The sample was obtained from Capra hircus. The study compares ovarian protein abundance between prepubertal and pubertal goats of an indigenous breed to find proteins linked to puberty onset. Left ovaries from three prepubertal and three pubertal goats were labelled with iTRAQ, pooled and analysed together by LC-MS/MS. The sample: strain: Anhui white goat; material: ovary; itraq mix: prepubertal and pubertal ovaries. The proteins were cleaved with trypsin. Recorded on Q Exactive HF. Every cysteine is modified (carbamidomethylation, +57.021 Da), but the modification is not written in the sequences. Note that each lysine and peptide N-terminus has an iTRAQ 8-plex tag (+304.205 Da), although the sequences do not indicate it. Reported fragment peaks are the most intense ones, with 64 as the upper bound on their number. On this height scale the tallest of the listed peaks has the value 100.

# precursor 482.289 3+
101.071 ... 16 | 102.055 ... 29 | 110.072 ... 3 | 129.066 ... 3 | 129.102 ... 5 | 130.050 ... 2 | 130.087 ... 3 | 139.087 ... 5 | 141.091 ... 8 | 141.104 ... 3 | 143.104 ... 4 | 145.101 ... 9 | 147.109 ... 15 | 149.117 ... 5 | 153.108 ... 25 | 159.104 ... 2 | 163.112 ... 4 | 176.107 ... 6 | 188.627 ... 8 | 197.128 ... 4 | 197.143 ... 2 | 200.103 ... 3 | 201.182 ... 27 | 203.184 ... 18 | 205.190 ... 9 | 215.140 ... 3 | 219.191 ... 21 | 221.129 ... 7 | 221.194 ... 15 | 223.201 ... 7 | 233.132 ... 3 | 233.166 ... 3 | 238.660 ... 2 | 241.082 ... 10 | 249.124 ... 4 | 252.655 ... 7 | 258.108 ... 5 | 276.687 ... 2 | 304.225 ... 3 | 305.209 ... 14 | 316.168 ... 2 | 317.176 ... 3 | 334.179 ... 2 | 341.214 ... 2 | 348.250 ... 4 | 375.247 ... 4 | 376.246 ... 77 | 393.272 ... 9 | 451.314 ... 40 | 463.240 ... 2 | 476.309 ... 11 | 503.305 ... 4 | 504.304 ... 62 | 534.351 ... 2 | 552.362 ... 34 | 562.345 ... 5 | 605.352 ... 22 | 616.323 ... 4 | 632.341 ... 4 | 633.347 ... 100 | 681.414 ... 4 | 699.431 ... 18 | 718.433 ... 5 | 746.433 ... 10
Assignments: 451.314 y(1) +K, 552.362 y(2) +T, 276.687 y(2)++, 699.431 y(3) +F, 376.246 b(1) +A, 504.304 b(2) +Q, 633.347 b(3) +E, 746.433 b(4) +I, 534.351 y(2)-H2O, 681.414 y(3)-H2O, 341.214 y(3)-H2O++, 616.323 b(3)-NH3, 348.250 a(1), 476.309 a(2), 605.352 a(3), 718.433 a(4), 221.129 int FT-CO, 249.124 int FT, 258.108 int QE, 101.071 imm(Q), 102.055 imm(E), 305.209 tag ion
Assignment: AQEIFTK
Estimated confidence: 99%
Matched intensity: 62%; Precursor neutral mass: 1443.845 Da